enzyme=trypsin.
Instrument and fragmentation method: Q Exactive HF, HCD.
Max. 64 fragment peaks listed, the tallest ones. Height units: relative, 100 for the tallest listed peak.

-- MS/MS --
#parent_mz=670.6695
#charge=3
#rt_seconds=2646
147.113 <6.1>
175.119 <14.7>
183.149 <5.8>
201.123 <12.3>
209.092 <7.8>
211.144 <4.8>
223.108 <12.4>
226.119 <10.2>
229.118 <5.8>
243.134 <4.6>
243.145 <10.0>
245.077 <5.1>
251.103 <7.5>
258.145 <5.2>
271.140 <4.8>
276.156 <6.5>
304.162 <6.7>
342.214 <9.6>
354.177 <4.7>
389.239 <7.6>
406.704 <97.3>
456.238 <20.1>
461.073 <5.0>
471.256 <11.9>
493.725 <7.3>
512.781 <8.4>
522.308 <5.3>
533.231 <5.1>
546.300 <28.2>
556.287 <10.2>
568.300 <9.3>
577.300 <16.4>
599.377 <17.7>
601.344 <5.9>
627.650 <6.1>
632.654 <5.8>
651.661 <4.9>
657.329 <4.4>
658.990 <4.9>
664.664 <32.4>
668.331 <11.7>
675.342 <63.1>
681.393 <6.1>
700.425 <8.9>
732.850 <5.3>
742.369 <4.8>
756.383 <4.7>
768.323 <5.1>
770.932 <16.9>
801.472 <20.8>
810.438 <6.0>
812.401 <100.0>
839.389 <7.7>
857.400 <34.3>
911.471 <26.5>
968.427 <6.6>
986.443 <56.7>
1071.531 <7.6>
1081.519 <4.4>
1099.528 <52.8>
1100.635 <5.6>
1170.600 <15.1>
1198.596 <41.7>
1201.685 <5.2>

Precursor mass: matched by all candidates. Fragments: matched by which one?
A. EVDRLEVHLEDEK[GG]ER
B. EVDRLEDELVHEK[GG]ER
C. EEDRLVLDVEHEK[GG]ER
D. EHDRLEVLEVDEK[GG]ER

Option B.

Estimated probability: 99%
Peak identities:
* 175.119 = y(1)+
* 201.123 = a(2)+
* 229.118 = b(2)+
* 243.134 = internal-LE
* 245.077 = internal-ED
* 304.162 = y(2)+
* 406.704 = y(5)++
* 456.238 = y(6)++
* 493.725 = b(8)++
* 512.781 = y(7)++
* 546.300 = y(3)+
* 556.287 = y(12)+++
* 568.300 = y(8)-H2O++
* 577.300 = y(8)++
* 627.650 = y(14)+++
* 657.329 = y(4)-H2O+
* 664.664 = precursor-H2O+++
* 668.331 = b(11)++
* 675.342 = y(4)+
* 732.850 = b(12)++
* 742.369 = b(6)+
* 812.401 = y(5)+
* 839.389 = b(7)-H2O+
* 857.400 = b(7)+
* 911.471 = y(6)+
* 968.427 = b(8)-H2O+
* 986.443 = b(8)+
* 1071.531 = a(9)+
* 1081.519 = b(9)-H2O+
* 1099.528 = b(9)+
* 1170.600 = a(10)+
* 1198.596 = b(10)+